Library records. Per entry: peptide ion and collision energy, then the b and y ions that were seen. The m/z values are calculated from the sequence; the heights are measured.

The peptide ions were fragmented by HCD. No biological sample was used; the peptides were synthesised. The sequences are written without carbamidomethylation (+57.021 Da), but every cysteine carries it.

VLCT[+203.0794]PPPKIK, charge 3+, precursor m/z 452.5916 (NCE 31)
147.113 80 y1
213.160 260 b2
260.197 90 y2
340.229 140 y6^2
373.190 140 b3
485.345 90 y4
572.308 50 y8^2
582.397 210 y5
679.450 999 y6

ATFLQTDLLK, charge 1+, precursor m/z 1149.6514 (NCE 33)
147.113 255 y1
173.092 106 b2
260.197 298 y2
320.160 999 b3
373.281 404 y3
433.245 893 b4
488.308 574 y4
561.303 468 b5
589.356 935 y5
662.351 170 b6
717.414 340 y6
777.378 595 b7
830.498 319 y7
890.462 298 b8
977.567 191 y8

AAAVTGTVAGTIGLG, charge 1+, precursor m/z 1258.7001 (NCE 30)
214.119 348 b3
313.187 630 b4
414.235 478 b5
471.256 456 b6
572.304 717 b7
671.372 999 b8
742.409 478 b9
799.431 261 b10

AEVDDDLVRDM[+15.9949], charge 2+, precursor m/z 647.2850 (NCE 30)
166.053 30 y1
201.087 999 b2
281.080 70 y2
300.155 100 b3
415.182 80 b4
437.181 370 y3
530.209 30 b5
536.250 290 y4
547.245 50 y9^2
645.236 20 b6
649.334 200 y5
758.320 30 b7
764.361 190 y6
879.388 320 y7
994.415 639 y8
1013.490 30 b9
1093.483 390 y9
1128.517 20 b10

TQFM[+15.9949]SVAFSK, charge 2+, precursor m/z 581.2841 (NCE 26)
147.113 40 y1
230.114 719 b2
234.145 120 y2
377.182 90 b3
381.213 110 y3
452.250 150 y4
466.731 130 y8^2
524.217 40 b4
530.760 50 y9^2
551.319 50 y5
638.351 200 y6
710.318 10 b6
781.355 20 b7
785.386 220 y7
932.455 999 y8

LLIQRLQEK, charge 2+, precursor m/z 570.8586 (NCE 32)
147.113 266 y1
227.175 733 b2
276.155 200 y2
340.259 44 b3
401.233 67 y6^2
404.214 44 y3
457.775 710 y7^2
514.317 666 y8^2
517.298 67 y4
624.419 133 b5
673.399 178 y5
737.503 89 b6
801.458 555 y6
865.562 266 b7
914.542 999 y7
994.604 244 b8
1027.626 155 y8